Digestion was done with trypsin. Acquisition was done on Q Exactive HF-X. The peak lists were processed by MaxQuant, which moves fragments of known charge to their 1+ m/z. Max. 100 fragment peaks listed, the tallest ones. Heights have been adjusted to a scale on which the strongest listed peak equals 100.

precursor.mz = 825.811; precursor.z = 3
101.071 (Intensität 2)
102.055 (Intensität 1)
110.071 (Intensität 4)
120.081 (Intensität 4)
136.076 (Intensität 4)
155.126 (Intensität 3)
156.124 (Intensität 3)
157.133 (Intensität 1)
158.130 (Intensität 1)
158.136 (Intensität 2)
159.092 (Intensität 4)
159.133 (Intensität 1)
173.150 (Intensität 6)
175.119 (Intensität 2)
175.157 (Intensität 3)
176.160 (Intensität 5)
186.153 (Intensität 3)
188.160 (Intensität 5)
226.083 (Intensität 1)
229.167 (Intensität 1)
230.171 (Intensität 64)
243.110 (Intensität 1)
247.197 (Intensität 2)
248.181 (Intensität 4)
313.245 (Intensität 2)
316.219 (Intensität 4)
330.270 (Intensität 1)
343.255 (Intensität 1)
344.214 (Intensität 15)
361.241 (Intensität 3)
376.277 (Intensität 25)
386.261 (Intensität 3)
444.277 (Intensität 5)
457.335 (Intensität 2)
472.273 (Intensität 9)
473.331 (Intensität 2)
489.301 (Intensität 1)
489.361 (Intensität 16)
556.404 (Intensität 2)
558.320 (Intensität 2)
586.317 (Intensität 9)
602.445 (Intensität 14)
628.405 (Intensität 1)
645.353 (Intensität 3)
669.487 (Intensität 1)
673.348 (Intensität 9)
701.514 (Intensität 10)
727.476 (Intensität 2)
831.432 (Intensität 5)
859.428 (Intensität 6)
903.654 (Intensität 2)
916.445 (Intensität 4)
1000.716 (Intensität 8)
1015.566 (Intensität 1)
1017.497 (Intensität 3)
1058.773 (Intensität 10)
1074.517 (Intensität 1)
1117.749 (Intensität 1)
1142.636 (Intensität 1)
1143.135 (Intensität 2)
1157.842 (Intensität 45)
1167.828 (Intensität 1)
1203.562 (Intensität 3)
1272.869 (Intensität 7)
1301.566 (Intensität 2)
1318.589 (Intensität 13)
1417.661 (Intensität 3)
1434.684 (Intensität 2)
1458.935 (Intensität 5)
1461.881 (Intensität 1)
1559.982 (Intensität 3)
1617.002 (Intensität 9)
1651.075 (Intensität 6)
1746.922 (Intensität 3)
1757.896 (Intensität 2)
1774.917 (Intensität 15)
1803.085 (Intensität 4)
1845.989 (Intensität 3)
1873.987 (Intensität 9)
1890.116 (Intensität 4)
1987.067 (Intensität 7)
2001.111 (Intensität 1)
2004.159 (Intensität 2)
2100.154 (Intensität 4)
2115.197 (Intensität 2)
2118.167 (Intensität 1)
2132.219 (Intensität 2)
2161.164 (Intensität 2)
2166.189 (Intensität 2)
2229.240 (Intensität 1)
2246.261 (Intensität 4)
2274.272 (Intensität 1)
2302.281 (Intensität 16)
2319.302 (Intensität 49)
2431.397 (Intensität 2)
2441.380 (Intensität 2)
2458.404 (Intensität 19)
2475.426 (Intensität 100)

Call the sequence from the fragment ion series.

In neutral form, the 3+ precursor at m/z 825.811 has a mass of 2474.411 Da.

y series, read from the C-terminus, beginning at water plus a proton (19.018):
y1 376.277: +357.259 = K(+229.16)
y2 489.361: +113.084 = L/I
y3 602.445: +113.084 = L/I
y4 701.514: +99.069 = V
y5 1058.773: +357.259 = K(+229.16)
y6 1157.842: +99.069 = V
y7 1272.869: +115.027 = D
y(n) 1458.935: +186.066 = maybe W, or A + D, or E + G; order not shown
y(n) 1559.982: +101.047 = T
y(n) 1617.002: +57.020 = G
y(n) 1803.085: +186.083 = W
y(n) 1890.116: +87.031 = S
y(n) 2004.159: +114.043 = N
y(n) 2132.219: +128.060 = Q
MH+ - last y ion: 343.20 = N with the terminal +229.16

Stepping through the b ions from the N-terminus, beginning from a proton (1.007):
b1 344.214: +343.207 = N with the terminal +229.16
b2 472.273: +128.059 = Q
b3 586.317: +114.044 = N
b4 673.348: +87.031 = S
b5 859.428: +186.080 = W
b6 916.445: +57.017 = G
b7 1017.497: +101.052 = T
b8 1074.517: +57.020 = G
b9 1203.562: +129.045 = E
b10 1318.589: +115.027 = D
b11 1417.661: +99.072 = V
b12 1774.917: +357.256 = K(+229.16)
b13 1873.987: +99.070 = V
b14 1987.067: +113.080 = L/I
b15 2100.154: +113.087 = L/I
The whole peptide (MH+ - H2O) lies 357.25 above the last b ion, matching K(+229.16)

We match the spectrum to [+229.1629]-NQNSWGTGEDVK[+229.1629]VILK[+229.1629], calculated mass 2474.410 Da. Note that the steps do not separate L from I.

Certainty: very strong
Annotation:
m/z 101.071: immonium Q
m/z 102.055: immonium E
m/z 159.092: immonium W
m/z 230.171: intact tag
m/z 243.110: internal-QN
m/z 316.219: a(1)
m/z 344.214: b(1)
m/z 376.277: y(1)
m/z 444.277: a(2)
m/z 457.335: internal-VK[+229.1629]
m/z 472.273: b(2)
m/z 489.361: y(2)
m/z 556.404: internal-VK[+229.1629]V
m/z 558.320: a(3)
m/z 586.317: b(3)
m/z 602.445: y(3)
m/z 645.353: a(4)
m/z 669.487: internal-VK[+229.1629]VI
m/z 673.348: b(4)
m/z 701.514: y(4)
m/z 831.432: a(5)
m/z 859.428: b(5)
m/z 916.445: b(6)
m/z 1017.497: b(7)
m/z 1058.773: y(5)
m/z 1074.517: b(8)
m/z 1157.842: y(6)
m/z 1203.562: b(9)
m/z 1272.869: y(7)
m/z 1301.566: b(10)-NH3
m/z 1318.589: b(10)
m/z 1417.661: b(11)
m/z 1458.935: y(9)
m/z 1559.982: y(10)
m/z 1617.002: y(11)
m/z 1746.922: a(12)
m/z 1757.896: b(12)-NH3
m/z 1774.917: b(12)
m/z 1803.085: y(12)
m/z 1845.989: a(13)
m/z 1873.987: b(13)
m/z 1890.116: y(13)
m/z 1987.067: b(14)
m/z 2004.159: y(14)
m/z 2100.154: b(15)
m/z 2115.197: y(15)-NH3
m/z 2132.219: y(15)
m/z 2475.426: prec